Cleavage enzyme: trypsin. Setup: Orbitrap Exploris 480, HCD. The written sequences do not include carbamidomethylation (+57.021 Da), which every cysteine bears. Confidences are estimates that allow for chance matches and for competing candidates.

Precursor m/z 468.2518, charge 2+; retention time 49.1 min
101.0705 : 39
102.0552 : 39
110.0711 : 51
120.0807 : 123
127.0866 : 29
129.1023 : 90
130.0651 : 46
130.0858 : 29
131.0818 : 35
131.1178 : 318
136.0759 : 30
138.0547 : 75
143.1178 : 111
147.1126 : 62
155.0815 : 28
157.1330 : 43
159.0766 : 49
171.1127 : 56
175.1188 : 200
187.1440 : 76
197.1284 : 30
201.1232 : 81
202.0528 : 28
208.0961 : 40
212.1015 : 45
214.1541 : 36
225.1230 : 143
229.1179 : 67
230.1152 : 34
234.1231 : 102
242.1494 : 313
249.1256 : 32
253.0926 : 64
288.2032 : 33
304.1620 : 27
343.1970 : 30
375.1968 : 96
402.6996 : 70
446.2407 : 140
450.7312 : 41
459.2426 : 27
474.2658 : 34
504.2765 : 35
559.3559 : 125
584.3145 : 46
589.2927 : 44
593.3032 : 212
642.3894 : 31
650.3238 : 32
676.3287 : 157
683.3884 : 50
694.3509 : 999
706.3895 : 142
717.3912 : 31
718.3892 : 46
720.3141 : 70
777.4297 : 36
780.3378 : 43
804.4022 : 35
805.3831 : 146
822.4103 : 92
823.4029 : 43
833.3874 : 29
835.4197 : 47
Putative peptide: LQTFAAER [99%]
Mods: none | Precursor mass error: +1.9 ppm | Share of listed intensity explained: 49% | Bond coverage: 6 of 7
Ions assigned: {"immonium Q": 101.0705, "immonium E": 102.0552, "immonium F": 120.0807, "y1": 175.1188, "internal-QT-18": 212.1015, "a2": 214.1541, "b2-17": 225.1230, "internal-QT": 230.1152, "b2": 242.1494, "y2": 304.1620, "b3": 343.1970, "y3": 375.1968, "y7-18(2+)": 402.6996, "precursor-18(2+)": 459.2426, "y5": 593.3032, "y6": 694.3509, "y7-18": 804.4022, "y7-17": 805.3831, "y7": 822.4103}